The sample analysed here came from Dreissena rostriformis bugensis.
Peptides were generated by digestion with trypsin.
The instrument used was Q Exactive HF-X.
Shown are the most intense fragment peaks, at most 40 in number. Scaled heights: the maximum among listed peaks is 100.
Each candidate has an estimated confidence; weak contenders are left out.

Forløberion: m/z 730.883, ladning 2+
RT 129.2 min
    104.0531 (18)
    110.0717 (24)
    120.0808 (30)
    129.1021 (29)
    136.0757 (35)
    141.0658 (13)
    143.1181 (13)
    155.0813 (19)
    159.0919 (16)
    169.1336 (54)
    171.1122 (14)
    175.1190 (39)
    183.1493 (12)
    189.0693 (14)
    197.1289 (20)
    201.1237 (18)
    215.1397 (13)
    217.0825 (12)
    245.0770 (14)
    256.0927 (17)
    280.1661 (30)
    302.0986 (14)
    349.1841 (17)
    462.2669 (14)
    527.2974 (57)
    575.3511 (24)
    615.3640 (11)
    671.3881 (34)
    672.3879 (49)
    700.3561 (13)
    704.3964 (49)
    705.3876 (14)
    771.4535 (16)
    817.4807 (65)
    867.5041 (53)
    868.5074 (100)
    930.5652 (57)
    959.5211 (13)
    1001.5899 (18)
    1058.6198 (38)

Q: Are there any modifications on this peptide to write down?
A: Modifications to report: none.

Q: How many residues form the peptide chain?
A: Length: 14 residues.

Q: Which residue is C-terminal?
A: Arginine, written R.

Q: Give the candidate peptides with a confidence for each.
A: GTDEGALIEILSSR
Estimated confidence: 0.99

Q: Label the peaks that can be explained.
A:
- y7, 817.4807
- y8, 930.5652
- y6, 704.3964
- y1, 175.1190
- y10, 1058.6198
- y5, 575.3511
- y9, 1001.5899
- b3-18, 256.0927
- y3, 349.1841
- internal-DEG, 302.0986
- y4, 462.2669
- b2-18, 141.0658

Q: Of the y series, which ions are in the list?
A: y1, y3, y4, y5, y6, y7, y8, y9 and y10.

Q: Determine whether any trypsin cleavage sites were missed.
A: No site was missed.

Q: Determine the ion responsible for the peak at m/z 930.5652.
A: The signal at m/z 930.5652 is annotated y8: the last 8 residues (LIEILSSR), charge 1+.

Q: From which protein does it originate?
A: Annexin (DPMN_098065, A0A9D4R6A9, Dreissena polymorpha), residues 113 to 126; the same sequence is also encoded elsewhere (other genes: 2).